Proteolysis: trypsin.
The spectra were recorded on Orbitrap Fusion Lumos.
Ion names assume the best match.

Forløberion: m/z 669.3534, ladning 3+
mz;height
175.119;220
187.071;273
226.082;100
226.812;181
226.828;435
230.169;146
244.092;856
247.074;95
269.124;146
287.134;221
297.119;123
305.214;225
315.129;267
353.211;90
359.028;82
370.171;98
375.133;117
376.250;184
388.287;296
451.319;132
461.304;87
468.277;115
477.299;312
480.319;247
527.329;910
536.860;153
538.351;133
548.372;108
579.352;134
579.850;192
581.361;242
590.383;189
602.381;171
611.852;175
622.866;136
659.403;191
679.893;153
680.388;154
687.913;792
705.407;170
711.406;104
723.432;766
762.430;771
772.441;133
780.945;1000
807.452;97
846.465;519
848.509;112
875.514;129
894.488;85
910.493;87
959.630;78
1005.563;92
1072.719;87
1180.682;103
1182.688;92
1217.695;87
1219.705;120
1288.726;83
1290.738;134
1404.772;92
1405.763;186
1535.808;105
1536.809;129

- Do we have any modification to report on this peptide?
  Yes. Modification list: a TMTpro tag on K12.

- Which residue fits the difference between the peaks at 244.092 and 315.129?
  They sit 71.037 apart, and that matches alanine (A) (residue mass 71.037).

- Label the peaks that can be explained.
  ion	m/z
y_1	175.119
y_5	527.329
y_6	959.630
y_6²⁺	480.319
y_7	1072.719
y_7²⁺	536.860
y_8²⁺	602.381
y_9²⁺	659.403
y_10²⁺	687.913
y_11²⁺	723.432
y_12²⁺	780.945
y_13²⁺	846.465
y_15²⁺	910.493
b_2	187.071
b_3	244.092
b_4	315.129
b_3-H2O	226.082
b_4-H2O	297.119
a_4	287.134
internal MD	247.074
internal DGAM	375.133
intact tag	305.214

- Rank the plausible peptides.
  ADGAMDAGNMLK[TMTpro]PALAR
Confidence: high